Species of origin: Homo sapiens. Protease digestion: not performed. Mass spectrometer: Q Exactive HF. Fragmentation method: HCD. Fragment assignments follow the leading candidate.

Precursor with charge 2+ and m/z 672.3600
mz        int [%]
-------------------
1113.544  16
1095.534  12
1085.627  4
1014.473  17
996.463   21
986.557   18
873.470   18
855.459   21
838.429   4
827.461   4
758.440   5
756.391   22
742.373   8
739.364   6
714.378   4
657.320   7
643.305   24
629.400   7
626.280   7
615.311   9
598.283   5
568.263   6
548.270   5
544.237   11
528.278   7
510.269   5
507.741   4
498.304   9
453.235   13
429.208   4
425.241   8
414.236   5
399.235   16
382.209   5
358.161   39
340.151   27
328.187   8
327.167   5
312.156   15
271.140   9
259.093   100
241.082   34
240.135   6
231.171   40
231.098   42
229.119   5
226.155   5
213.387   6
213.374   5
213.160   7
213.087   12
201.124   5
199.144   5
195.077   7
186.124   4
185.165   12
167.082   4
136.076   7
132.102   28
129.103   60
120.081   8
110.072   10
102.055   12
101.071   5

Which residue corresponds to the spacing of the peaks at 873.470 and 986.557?
Subtraction gives 113.087, which matches the residue mass of leucine or isoleucine (L/I) (113.084).

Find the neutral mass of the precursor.
From (m/z − 1.00728) × 2 we get 1342.705 Da.

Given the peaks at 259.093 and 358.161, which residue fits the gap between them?
Spacing 99.068 -> valine (V), residue mass 99.068.

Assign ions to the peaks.
132.102 y1
231.171 y2
629.400 y6
758.440 y7
873.470 y8
986.557 y9
1085.627 y10
259.093 b2
358.161 b3
1014.473 b9
507.741 b9++
1113.544 b10
213.160 y2-H2O
855.459 y8-H2O
241.082 b2-H2O
340.151 b3-H2O
453.235 b4-H2O
568.263 b5-H2O
996.463 b9-H2O
1095.534 b10-H2O
548.270 b10-H2O++
102.055 a1
231.098 a2
186.124 int KG
199.144 int VV
201.124 int EV-CO
229.119 int EV
271.140 int GNV
328.187 int VID
399.235 int KGNV
429.208 int EKGN

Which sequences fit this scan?
EEVIDEKGNVVL - 0.99